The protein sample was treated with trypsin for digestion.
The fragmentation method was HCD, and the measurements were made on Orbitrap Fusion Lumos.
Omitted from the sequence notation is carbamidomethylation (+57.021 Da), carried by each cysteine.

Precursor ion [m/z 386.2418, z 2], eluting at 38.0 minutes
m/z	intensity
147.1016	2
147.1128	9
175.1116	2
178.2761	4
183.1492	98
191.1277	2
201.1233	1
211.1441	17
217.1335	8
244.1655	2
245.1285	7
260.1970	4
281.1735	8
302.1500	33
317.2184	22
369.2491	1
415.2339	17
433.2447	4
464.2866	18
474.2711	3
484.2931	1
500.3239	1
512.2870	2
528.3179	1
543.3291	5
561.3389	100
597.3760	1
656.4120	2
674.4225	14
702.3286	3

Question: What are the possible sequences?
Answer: PLPFGLK
Match confidence: very high
Other contenders: -

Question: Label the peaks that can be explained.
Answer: 561.3389: y5, 183.1492: a2, 302.1500: int(PFG), 317.2184: y3, 464.2866: y4, 211.1441: b2, 415.2339: int(LPFG), 674.4225: y6, 147.1128: y1, 217.1335: int(PF-28), 281.1735: y5^2+, 245.1285: int(PF), 260.1970: y2, 512.2870: b5, 484.2931: a5

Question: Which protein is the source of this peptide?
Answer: Tyrosine-protein phosphatase non-receptor type 21 (PTPN21, Q16825, Homo sapiens), residues 2 to 8; the same sequence is also encoded elsewhere (other genes: 1).

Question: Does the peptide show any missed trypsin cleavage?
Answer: None were missed.

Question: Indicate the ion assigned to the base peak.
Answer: The identity of the m/z 561.3389 peak is y5: the last 5 residues (PFGLK), charge 1+.